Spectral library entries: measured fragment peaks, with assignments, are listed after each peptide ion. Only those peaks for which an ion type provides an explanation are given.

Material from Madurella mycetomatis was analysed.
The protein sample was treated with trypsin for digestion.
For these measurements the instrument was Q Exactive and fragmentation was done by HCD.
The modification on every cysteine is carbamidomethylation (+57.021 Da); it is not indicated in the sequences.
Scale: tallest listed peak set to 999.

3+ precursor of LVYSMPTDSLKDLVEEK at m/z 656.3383
[147.11]=207 y1+
[185.17]=999 a2+
[213.16]=307 b2+
[276.16]=201 y2+
[314.14]=247 internal-PTD
[387.19]=116 y3-H2O+
[401.17]=121 internal-PTDS
[617.35]=230 y5+
[687.37]=296 y12++
[732.38]=186 y6+
[860.47]=264 y7+
[1276.66]=208 y11+
Match confidence: near certain

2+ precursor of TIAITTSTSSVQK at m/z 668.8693
[147.11]=61 y1+
[157.13]=65 internal-IA-CO
[185.13]=52 internal-IA
[187.14]=999 a2+
[215.14]=572 b2+
[257.16]=60 y2-H2O+
[258.15]=128 y2-NH3+
[275.17]=77 y2+
[286.18]=341 b3+
[315.17]=63 internal-SVQ
[461.27]=63 y4+
[548.30]=70 y5+
[649.35]=111 y6+
[736.38]=170 y7+
[837.43]=87 y8+
[938.47]=274 y9+
Match confidence: near certain

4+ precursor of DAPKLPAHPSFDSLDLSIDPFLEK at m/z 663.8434
[147.11]=68 y1+
[159.08]=67 a2+
[258.14]=119 y2-H2O+
[276.16]=130 y2+
[306.16]=136 internal-PAH
[339.24]=145 internal-PKL
[358.21]=149 internal-PFL
[360.16]=216 internal-DPF
[389.24]=263 y3+
[447.19]=176 internal-PSFD
[487.25]=154 internal-PFLE
[525.30]=196 b5+
[580.29]=88 y10-NH3++
[633.36]=999 y5+
[638.81]=127 b12++
[639.32]=132 b12++ iso1
[644.38]=106 internal-PKLPAH
[673.33]=258 b13-H2O++
[682.33]=170 b13++
[748.39]=200 y6+
[796.39]=164 b15++
[796.89]=256 b15++ iso1
[830.45]=326 b8+
[861.47]=143 y7+
[948.50]=205 y8+
Match confidence: near certain

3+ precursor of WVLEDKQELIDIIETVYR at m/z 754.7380
[159.09]=478 imm W
[173.13]=141 internal-TV-CO
[175.12]=346 y1+
[201.12]=396 internal-TV
[229.12]=119 internal-ID
[240.10]=107 internal-QE-H2O
[244.13]=204 internal-DK
[258.11]=144 internal-QE
[258.16]=999 a2+
[286.16]=418 b2+
[321.16]=174 y2-NH3+
[342.20]=109 internal-VLE
[437.25]=122 y3+
[521.28]=110 y4-NH3+
[538.30]=552 y4+
[667.34]=924 y5+
[762.40]=132 y6-H2O+
[780.42]=949 y6+
[893.50]=517 y7+
[1008.54]=876 y8+
[1028.50]=134 b8+
[1121.63]=380 y9+
[1234.70]=240 y10+
[1363.75]=139 y11+
[1473.79]=141 y12-H2O+
Match confidence: near certain